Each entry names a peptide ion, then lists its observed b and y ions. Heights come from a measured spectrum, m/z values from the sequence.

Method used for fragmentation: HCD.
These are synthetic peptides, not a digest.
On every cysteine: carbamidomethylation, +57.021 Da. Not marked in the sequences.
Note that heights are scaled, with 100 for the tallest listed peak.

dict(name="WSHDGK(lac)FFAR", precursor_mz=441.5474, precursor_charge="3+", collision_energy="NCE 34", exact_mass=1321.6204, peak_list=[
    (175.12, 90, "y1+"),
    (246.16, 51, "y2+"),
    (270.65, 5, "y4++"),
    (393.22, 97, "y3+"),
    (411.18, 5, "b3+"),
    (525.26, 13, "y8++"),
    (526.20, 7, "b4+"),
    (540.29, 100, "y4+"),
    (568.78, 4, "y9++"),
    (583.23, 52, "b5+"),
    (740.41, 6, "y5+"),
    (783.34, 5, "b6+"),
    (797.43, 36, "y6+"),
    (912.46, 46, "y7+")
])

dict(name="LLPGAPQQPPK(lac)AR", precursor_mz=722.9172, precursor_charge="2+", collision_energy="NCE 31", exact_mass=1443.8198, peak_list=[
    (175.12, 49, "y1+"),
    (227.18, 8, "b2+"),
    (246.16, 10, "y2+"),
    (446.27, 1, "y3+"),
    (452.29, 2, "b5+"),
    (497.28, 39, "y8++"),
    (532.80, 9, "y9++"),
    (543.32, 8, "y4+"),
    (561.31, 3, "y10++"),
    (600.34, 13, "b11++"),
    (609.83, 100, "y11++"),
    (640.38, 62, "y5+"),
    (677.40, 1, "b7+"),
    (768.44, 23, "y6+"),
    (896.49, 3, "y7+"),
    (993.55, 44, "y8+"),
    (1064.58, 1, "y9+"),
    (1121.61, 6, "y10+"),
    (1218.66, 18, "y11+")
])

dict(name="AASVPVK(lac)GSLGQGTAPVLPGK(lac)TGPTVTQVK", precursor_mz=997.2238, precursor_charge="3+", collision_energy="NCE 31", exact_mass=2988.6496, peak_list=[
    (143.08, 6, "b2+"),
    (147.11, 14, "y1+"),
    (230.11, 16, "b3+"),
    (246.18, 7, "y2+"),
    (329.18, 18, "b4+"),
    (338.21, 1, "y6++"),
    (374.24, 4, "y3+"),
    (386.73, 1, "y7++"),
    (465.77, 2, "y9++"),
    (475.29, 23, "y4+"),
    (520.29, 1, "b11++"),
    (525.30, 6, "b6+"),
    (565.82, 2, "y10++"),
    (574.36, 2, "y5+"),
    (594.34, 1, "y11++"),
    (612.83, 1, "b13++"),
    (642.86, 66, "y12++"),
    (663.36, 2, "b14++"),
    (675.40, 1, "y6+"),
    (698.88, 4, "b15++"),
    (699.40, 18, "y13++"),
    (725.42, 7, "b7+"),
    (747.40, 2, "b16++"),
    (772.46, 16, "y7+"),
    (782.44, 3, "b8+"),
    (796.94, 1, "b17++"),
    (797.46, 12, "y15++"),
    (829.48, 39, "y8+"),
    (832.98, 1, "y16++"),
    (853.48, 4, "b18++"),
    (930.51, 35, "b20++"),
    (930.53, 35, "y9+"),
    (982.56, 3, "b10+"),
    (1030.57, 1, "b21++"),
    (1130.64, 9, "y10+"),
    (1167.64, 6, "b12+"),
    (1187.66, 8, "y11+"),
    (1224.66, 1, "b13+"),
    (1282.72, 1, "y25++"),
    (1284.72, 100, "y12+"),
    (1325.71, 1, "b14+"),
    (1331.24, 1, "y26++"),
    (1396.74, 7, "b15+"),
    (1397.80, 9, "y13+"),
    (1459.81, 1, "y29++"),
    (1496.87, 2, "y14+"),
    (1592.86, 3, "b17+"),
    (1593.92, 11, "y15+"),
    (1664.96, 1, "y16+"),
    (1766.01, 1, "y17+"),
    (1823.03, 1, "y18+")
])

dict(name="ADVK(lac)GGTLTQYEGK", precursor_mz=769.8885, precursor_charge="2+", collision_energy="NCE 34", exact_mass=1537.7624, peak_list=[
    (147.11, 5, "y1+"),
    (187.07, 8, "b2+"),
    (204.13, 18, "y2+"),
    (286.14, 10, "b3+"),
    (333.18, 11, "y3+"),
    (486.26, 6, "b4+"),
    (496.24, 24, "y4+"),
    (522.27, 1, "b10++"),
    (543.28, 3, "b5+"),
    (600.30, 1, "b6+"),
    (624.30, 10, "y5+"),
    (627.32, 6, "y11++"),
    (725.35, 24, "y6+"),
    (838.43, 13, "y7+"),
    (939.48, 8, "y8+"),
    (996.50, 22, "y9+"),
    (1053.52, 100, "y10+"),
    (1253.64, 21, "y11+"),
    (1352.71, 1, "y12+")
])

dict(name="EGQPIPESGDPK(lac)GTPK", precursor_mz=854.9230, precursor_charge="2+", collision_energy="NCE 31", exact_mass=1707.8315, peak_list=[
    (147.11, 3, "y1+"),
    (187.07, 4, "b2+"),
    (244.17, 12, "y2+"),
    (315.13, 38, "b3+"),
    (345.21, 3, "y3+"),
    (402.23, 4, "y4+"),
    (412.18, 18, "b4+"),
    (525.27, 17, "b5+"),
    (592.79, 39, "y11++"),
    (602.35, 2, "y5+"),
    (649.34, 4, "y12++"),
    (682.82, 1, "b13++"),
    (697.86, 2, "y13++"),
    (699.40, 59, "y6+"),
    (751.36, 3, "b7+"),
    (814.43, 2, "y7+"),
    (871.45, 7, "y8+"),
    (895.42, 1, "b9+"),
    (958.48, 15, "y9+"),
    (1087.53, 5, "y10+"),
    (1107.50, 1, "b11+"),
    (1184.58, 100, "y11+"),
    (1297.66, 2, "y12+"),
    (1394.72, 15, "y13+")
])

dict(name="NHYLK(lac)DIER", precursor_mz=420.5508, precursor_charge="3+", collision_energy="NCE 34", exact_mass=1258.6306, peak_list=[
    (175.12, 66, "y1+"),
    (209.13, 2, "y3++"),
    (252.11, 98, "b2+"),
    (304.16, 54, "y2+"),
    (366.70, 2, "y5++"),
    (415.17, 100, "b3+"),
    (417.25, 57, "y3+"),
    (422.20, 1, "b6++"),
    (528.26, 34, "b4+"),
    (532.27, 92, "y4+"),
    (543.27, 1, "b8++"),
    (728.37, 2, "b5+"),
    (732.39, 11, "y5+"),
    (843.40, 2, "b6+")
])

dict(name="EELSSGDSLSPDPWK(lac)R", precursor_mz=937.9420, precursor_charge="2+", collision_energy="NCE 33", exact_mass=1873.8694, peak_list=[
    (175.12, 14, "y1+"),
    (259.09, 26, "b2+"),
    (372.18, 5, "b3+"),
    (375.24, 4, "y2+"),
    (459.21, 3, "b4+"),
    (658.37, 100, "y4+"),
    (773.39, 3, "y5+"),
    (870.45, 38, "y6+"),
    (957.48, 43, "y7+"),
    (1070.56, 12, "y8+"),
    (1157.59, 15, "y9+"),
    (1329.64, 13, "y11+"),
    (1416.68, 9, "y12+"),
    (1503.71, 10, "y13+")
])